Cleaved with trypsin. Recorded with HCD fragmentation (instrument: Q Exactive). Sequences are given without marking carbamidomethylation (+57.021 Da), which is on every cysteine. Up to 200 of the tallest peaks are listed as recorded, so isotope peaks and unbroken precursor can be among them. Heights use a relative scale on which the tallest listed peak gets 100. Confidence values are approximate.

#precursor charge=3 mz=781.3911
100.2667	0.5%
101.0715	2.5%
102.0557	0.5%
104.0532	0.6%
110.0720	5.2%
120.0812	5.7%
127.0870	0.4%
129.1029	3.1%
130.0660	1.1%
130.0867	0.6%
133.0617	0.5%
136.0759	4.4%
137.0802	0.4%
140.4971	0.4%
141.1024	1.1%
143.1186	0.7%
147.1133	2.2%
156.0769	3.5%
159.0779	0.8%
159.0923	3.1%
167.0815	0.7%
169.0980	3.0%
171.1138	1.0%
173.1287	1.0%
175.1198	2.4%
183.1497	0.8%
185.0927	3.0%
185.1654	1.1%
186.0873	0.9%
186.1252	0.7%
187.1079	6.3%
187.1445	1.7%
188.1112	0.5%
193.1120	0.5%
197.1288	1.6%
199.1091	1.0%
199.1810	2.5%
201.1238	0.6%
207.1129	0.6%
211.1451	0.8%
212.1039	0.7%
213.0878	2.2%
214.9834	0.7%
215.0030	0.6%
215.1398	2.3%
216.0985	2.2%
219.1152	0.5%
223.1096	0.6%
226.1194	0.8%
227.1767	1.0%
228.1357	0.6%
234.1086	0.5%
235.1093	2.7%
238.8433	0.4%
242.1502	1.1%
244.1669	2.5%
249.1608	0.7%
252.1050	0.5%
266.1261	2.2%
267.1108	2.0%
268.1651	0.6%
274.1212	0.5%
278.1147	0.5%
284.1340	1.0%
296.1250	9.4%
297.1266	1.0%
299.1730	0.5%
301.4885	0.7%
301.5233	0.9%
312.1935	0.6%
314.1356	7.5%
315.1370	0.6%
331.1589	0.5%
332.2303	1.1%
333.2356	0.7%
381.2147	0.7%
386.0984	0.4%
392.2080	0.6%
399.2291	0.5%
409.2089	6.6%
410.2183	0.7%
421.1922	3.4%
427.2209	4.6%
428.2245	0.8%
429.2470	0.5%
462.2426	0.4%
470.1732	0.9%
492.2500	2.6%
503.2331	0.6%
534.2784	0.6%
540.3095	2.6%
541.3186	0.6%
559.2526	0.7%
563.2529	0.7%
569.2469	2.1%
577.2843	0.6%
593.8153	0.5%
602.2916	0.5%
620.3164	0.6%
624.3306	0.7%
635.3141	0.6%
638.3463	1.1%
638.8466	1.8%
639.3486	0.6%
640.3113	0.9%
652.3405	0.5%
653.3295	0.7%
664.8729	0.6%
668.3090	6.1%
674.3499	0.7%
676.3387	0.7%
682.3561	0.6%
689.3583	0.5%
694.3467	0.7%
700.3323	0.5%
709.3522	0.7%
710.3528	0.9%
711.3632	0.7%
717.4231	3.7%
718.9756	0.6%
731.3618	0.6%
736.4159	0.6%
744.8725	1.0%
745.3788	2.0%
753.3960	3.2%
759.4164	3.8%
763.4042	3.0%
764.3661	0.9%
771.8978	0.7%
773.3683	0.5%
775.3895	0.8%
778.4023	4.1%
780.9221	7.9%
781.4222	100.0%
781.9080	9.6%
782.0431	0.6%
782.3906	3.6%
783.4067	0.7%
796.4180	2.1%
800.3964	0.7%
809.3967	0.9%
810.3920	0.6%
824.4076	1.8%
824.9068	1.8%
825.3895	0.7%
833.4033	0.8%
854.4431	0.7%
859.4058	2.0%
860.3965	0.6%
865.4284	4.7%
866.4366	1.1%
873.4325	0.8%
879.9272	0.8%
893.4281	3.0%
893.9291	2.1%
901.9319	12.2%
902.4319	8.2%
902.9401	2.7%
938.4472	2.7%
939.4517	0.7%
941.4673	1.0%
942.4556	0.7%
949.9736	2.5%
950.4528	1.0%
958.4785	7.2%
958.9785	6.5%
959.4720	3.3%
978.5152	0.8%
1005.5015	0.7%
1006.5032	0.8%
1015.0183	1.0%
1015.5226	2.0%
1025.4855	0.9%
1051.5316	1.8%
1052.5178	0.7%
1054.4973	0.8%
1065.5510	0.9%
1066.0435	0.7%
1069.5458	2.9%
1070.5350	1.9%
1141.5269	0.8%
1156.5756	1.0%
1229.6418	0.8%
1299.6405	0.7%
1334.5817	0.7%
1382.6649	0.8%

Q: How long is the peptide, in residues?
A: Residue count: 21.

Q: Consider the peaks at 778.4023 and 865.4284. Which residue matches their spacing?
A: Gap 87.0261: serine (S), residue mass 87.0320.

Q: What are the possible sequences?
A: DPTLIGQETGTNHISPFLHQH, probability 99%

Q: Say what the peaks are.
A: 156.0769 (y1), 284.1340 (y2), 421.1922 (y3), 534.2784 (y4), 778.4023 (y6), 865.4284 (y7), 978.5152 (y8), 1229.6418 (y10), 694.3467 (y12^2), 744.8725 (y13^2), 809.3967 (y14^2), 873.4325 (y15^2), 901.9319 (y16^2), 958.4785 (y17^2), 1015.0183 (y18^2), 1065.5510 (y19^2), 213.0878 (b2), 314.1356 (b3), 427.2209 (b4), 540.3095 (b5), 854.4431 (b8), 266.1261 (y2-H2O), 267.1108 (y2-NH3), 800.3964 (y14-H2O^2), 893.4281 (y16-NH3^2), 949.9736 (y17-NH3^2), 1006.5032 (y18-NH3^2), 296.1250 (b3-H2O), 409.2089 (b4-H2O), 938.4472 (b9-NH3), 185.0927 (a2), 775.3895 (prec-H2O^3), 143.1186 (internal IG-CO), 159.0779 (internal TG), 171.1138 (internal IG), 173.1287 (internal IS-CO), 186.0873 (internal GQ), 187.1445 (internal TL-CO), 197.1288 (internal TL-H2O), 199.1091 (internal PT), 199.1810 (internal LI-CO), 201.1238 (internal IS), 215.1398 (internal TL), 216.0985 (internal TN), 227.1767 (internal LI), 299.1730 (internal IGQ), 312.1935 (internal PTL), 101.0715 (immonium Q), 102.0557 (immonium E), 110.0720 (immonium H), 120.0812 (immonium F), 297.1266 (b3-H2O+i), 315.1370 (b3+i), 428.2245 (b4+i), 866.4366 (y7+i), 893.9291 (y16-NH3^2+i), 902.4319 (y16^2+i), 902.9401 (y16^2+2i), 939.4517 (b9-NH3+i), 958.9785 (y17^2+i), 959.4720 (y17^2+2i), 1015.5226 (y18^2+i), 1066.0435 (y19^2+i)

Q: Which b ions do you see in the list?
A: b2, b3, b4, b5 and b8.

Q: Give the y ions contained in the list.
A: y1, y2, y3, y4, y6, y7, y8, y10, y12, y13, y14, y15, y16, y17, y18 and y19.